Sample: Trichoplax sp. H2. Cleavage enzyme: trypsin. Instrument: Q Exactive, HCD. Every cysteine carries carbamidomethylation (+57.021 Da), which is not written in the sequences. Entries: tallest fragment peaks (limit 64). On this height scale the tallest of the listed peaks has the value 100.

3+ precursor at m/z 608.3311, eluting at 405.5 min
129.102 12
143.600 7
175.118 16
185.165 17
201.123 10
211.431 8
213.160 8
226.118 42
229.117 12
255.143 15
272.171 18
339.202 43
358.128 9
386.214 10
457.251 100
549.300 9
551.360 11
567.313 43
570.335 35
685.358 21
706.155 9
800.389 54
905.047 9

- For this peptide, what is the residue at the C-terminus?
  Arginine [R].

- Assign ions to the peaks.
  - 175.118: y1 +R
- 272.171: y2 +P
- 386.214: y3 +N
- 457.251: y4 +A
- 570.335: y5 +I
- 685.358: y6 +D
- 800.389: y7 +D
- 213.160: b2 +VL
- 551.360: b5 +PQL
- 255.143: y2-NH3
- 185.165: a2
- 201.123: int LD-CO
- 226.118: int PQ
- 229.117: int LD
- 339.202: int LPQ
- 567.313: int PQLLD

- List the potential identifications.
  VLPQLLDLMDDIANPR
Assignment confidence: near certain, 99%
Alternative assignments: none close

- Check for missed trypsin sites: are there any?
  The peptide contains none.

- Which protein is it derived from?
  TOG domain-containing protein (TRIADDRAFT_51271, B3RI53, Trichoplax adhaerens), residues 437 to 452.

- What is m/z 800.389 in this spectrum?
  The ion y7 accounts for m/z 800.389: the last 7 residues (DDIANPR), charge 1+.

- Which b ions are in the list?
  b2 and b5.